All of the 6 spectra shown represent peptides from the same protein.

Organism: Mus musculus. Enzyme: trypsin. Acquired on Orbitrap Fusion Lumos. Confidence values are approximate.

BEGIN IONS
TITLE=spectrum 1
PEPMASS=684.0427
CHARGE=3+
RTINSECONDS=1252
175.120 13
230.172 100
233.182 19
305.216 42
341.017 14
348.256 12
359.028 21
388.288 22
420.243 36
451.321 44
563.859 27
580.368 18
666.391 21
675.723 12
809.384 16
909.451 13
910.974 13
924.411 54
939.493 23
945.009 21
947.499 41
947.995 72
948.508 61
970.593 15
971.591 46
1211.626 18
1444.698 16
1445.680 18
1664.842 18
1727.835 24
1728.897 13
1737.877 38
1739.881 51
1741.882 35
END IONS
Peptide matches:
1) (+304.21)-DC(+57.02)TQDNK(+304.21)EK(+304.21) (0.99)
Assigned peaks: 451.321 y1 | 580.368 y2 | 563.859 y4²⁺ | 420.243 b1 | 809.384 b4 | 924.411 b5 | 305.216 cleaved tag

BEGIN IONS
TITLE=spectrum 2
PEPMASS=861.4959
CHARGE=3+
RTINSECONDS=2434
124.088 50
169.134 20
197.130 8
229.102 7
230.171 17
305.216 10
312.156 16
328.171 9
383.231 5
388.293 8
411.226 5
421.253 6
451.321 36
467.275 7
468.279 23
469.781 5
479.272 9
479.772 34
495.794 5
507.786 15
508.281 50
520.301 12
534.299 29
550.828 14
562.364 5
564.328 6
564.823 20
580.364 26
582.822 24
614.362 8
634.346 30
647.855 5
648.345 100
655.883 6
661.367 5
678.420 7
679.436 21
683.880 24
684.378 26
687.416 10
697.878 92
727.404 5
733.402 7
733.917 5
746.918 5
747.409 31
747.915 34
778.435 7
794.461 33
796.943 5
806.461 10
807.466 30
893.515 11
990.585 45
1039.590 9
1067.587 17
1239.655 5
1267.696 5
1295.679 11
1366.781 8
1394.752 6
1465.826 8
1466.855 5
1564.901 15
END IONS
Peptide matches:
1) (+304.21)-RPEGPPEPMVVVPVDVEK(+304.21) (0.99)
Assigned peaks: 451.321 y1 | 580.364 y2 | 679.436 y3 | 794.461 y4 | 893.515 y5 | 990.585 y6 | 495.794 y6²⁺ | 687.416 b3 | 421.253 b5²⁺ | 469.781 b6²⁺ | 1067.587 b7 | 534.299 b7²⁺ | 582.822 b8²⁺ | 1295.679 b9 | 648.345 b9²⁺ | 1394.752 b10 | 697.878 b10²⁺ | 747.409 b11²⁺ | 796.943 b12²⁺ | 727.404 b4-NH3 | 1039.590 a7 | 169.134 int(VP-CO) | 197.130 int(VP) | 229.102 int(PM) | 312.156 int(PVD) | 328.171 int(PMV) | 411.226 int(VPVD) | 305.216 cleaved tag | 747.915 b11²⁺ M+1

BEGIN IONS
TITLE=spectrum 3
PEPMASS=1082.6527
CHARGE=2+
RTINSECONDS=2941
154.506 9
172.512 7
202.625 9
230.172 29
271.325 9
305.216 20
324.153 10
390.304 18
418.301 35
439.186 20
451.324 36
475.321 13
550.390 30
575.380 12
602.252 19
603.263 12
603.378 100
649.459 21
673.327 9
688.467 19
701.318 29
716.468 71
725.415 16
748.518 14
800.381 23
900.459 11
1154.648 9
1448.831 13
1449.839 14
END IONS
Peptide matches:
1) (+304.21)-LGQLPPEDYVVVVK(+304.21) (0.99)
Assigned peaks: 451.324 y1 | 550.390 y2 | 649.459 y3 | 748.518 y4 | 1448.831 y10 | 418.301 b1 | 475.321 b2 | 603.378 b3 | 716.468 b4 | 1154.648 b8 | 390.304 a1 | 575.380 a3 | 688.467 a4 | 439.186 int(PPED) | 602.252 int(PPEDY) | 701.318 int(PPEDYV) | 305.216 cleaved tag | 1449.839 y10 M+1

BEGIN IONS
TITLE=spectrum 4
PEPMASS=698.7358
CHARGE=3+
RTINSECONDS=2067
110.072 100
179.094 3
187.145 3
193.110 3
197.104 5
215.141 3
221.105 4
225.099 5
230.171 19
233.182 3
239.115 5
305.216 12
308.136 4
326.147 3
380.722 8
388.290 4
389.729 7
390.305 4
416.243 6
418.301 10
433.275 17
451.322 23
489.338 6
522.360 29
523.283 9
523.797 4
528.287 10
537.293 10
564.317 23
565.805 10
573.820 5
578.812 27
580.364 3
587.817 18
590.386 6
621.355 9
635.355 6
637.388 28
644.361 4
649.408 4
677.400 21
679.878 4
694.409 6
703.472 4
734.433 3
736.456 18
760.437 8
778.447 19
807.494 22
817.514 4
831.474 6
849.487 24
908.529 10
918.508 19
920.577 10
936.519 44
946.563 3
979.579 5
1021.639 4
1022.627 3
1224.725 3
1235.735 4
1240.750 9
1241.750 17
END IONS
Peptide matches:
1) (+304.21)-QMLTASHTLAVDAK(+304.21) (0.99)
Assigned peaks: 451.322 y1 | 522.360 y2 | 637.388 y3 | 736.456 y4 | 807.494 y5 | 920.577 y6 | 831.474 y13²⁺ | 433.275 b1 | 564.317 b2 | 677.400 b3 | 778.447 b4 | 849.487 b5 | 936.519 b6 | 537.293 b7²⁺ | 587.817 b8²⁺ | 644.361 b9²⁺ | 679.878 b10²⁺ | 760.437 b4-H2O | 918.508 b6-H2O | 528.287 b7-H2O²⁺ | 578.812 b8-H2O²⁺ | 635.355 b9-H2O²⁺ | 649.408 a3 | 908.529 a6 | 187.145 int(LT-CO) | 197.104 int(SH-CO) | 215.141 int(LT) | 221.105 int(HT-H2O) | 225.099 int(SH) | 239.115 int(HT) | 308.136 int(SHT-H2O) | 326.147 int(SHT) | 110.072 H immonium | 305.216 cleaved tag

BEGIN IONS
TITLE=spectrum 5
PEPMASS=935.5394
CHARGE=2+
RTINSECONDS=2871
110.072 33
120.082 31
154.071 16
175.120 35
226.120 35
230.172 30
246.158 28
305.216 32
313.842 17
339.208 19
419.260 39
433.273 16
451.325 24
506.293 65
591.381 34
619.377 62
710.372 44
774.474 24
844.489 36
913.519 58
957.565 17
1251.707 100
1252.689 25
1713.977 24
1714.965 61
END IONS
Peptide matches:
1) (+304.21)-NSLPQIPTLNLEAR (0.99)
Assigned peaks: 175.120 y1 | 246.158 y2 | 913.519 y8 | 1251.707 y11 | 419.260 b1 | 506.293 b2 | 619.377 b3 | 844.489 b5 | 957.565 b6 | 591.381 a3 | 226.120 int(PQ) | 305.216 cleaved tag

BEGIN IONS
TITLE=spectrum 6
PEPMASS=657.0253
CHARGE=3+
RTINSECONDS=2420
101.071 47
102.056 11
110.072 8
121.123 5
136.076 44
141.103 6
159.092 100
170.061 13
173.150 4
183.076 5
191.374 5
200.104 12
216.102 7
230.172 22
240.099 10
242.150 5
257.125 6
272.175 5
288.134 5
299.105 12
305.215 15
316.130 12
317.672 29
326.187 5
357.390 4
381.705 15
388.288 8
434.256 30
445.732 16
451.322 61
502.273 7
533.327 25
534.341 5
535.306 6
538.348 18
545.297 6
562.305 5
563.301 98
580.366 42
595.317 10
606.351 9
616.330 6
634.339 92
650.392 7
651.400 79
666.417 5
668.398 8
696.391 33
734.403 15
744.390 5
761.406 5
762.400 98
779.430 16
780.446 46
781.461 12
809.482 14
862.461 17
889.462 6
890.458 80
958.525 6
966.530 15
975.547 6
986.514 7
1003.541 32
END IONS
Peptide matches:
1) (+304.21)-EEAQQLWEAEK(+304.21) (0.99)
Assigned peaks: 451.322 y1 | 580.366 y2 | 651.400 y3 | 780.446 y4 | 966.530 y5 | 434.256 b1 | 563.301 b2 | 634.339 b3 | 762.400 b4 | 890.458 b5 | 1003.541 b6 | 616.330 b3-H2O | 744.390 b4-H2O | 986.514 b6-NH3 | 535.306 a2 | 734.403 a4 | 862.461 a5 | 975.547 a6 | 200.104 int(AQ) | 242.150 int(QL) | 257.125 int(QQ) | 288.134 int(WE-CO) | 316.130 int(WE) | 101.071 Q immonium | 102.056 E immonium | 159.092 W immonium | 305.215 cleaved tag

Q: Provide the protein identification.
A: Protein-tyrosine kinase 2-beta (Ptk2b, Q9QVP9).

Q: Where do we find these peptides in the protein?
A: RPEGPPEPMVVVPVDVEK (18-35), NSLPQIPTLNLEAR (374-387), DCTQDNKEK (462-470), EEAQQLWEAEK (791-801), LGQLPPEDYVVVVK (898-911), QMLTASHTLAVDAK (975-988).

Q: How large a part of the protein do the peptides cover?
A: Coverage: 80 of 1009 residues, 8%.